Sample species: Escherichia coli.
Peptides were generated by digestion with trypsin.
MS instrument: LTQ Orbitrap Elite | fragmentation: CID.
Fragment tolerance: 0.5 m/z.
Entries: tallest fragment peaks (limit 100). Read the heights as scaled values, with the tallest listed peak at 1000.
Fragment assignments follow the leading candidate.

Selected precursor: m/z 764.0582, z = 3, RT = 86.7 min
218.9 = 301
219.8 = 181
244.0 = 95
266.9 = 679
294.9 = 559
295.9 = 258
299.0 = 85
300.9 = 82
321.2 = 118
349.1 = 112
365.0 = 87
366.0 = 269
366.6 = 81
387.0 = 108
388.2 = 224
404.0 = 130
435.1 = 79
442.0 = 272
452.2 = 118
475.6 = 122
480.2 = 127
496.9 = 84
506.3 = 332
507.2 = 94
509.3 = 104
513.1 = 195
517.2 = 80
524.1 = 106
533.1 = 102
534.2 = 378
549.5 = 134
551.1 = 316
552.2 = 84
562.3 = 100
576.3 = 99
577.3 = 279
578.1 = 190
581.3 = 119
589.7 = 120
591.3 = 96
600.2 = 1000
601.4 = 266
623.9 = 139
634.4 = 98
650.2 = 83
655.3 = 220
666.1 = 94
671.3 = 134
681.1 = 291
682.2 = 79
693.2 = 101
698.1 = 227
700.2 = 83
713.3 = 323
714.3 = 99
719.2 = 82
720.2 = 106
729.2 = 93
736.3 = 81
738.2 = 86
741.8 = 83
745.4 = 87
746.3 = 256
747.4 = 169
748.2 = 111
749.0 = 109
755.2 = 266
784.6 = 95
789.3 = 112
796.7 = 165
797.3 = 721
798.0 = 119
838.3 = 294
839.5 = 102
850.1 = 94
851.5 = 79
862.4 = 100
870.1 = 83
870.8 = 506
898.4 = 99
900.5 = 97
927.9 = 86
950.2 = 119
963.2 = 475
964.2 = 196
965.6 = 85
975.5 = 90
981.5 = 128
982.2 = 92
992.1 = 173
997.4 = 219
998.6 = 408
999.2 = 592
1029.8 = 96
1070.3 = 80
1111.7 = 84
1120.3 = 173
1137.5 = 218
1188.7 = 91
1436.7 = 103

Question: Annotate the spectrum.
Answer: 266.9: a2 | 294.9: b2 | 366.0: b3 | 442.0: y4 | 480.2: b4 or y14+++ | 513.1: y5 | 533.1: b5-H2O | 551.1: b5 | 552.2: b5 iso1 | 577.3: y11++ | 600.2: y6 | 601.4: y6 iso1 | 655.3: y13++ | 681.1: b6-NH3 | 682.2: b6-NH3 iso1 | 698.1: b6 | 713.3: y7 | 714.3: y7 iso1 | 720.2: y14++ | 755.2: b7 | 789.3: b15++ | 797.3: y16++ | 870.8: y17++ | 898.4: y9 | 963.2: y19++ or b9-H2O | 997.4: y10 | 998.6: y20++

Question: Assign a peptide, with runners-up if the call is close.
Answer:
1) YMANAM[Oxidation]GPEGVRVNAISAGPIR (prob. 99%)

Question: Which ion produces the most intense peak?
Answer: m/z 600.2, ion y6, the last 6 residues (SAGPIR), charge 1+.

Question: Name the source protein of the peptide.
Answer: Enoyl-[acyl-carrier-protein] reductase [NADH] FabI (fabI, P0AEK5), residues 172 to 193.

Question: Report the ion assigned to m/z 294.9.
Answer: That peak, m/z 294.9, is b2: the first 2 residues (YM), charge 1+.

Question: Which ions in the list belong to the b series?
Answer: b2, b3, b5, b6, b7 and b15.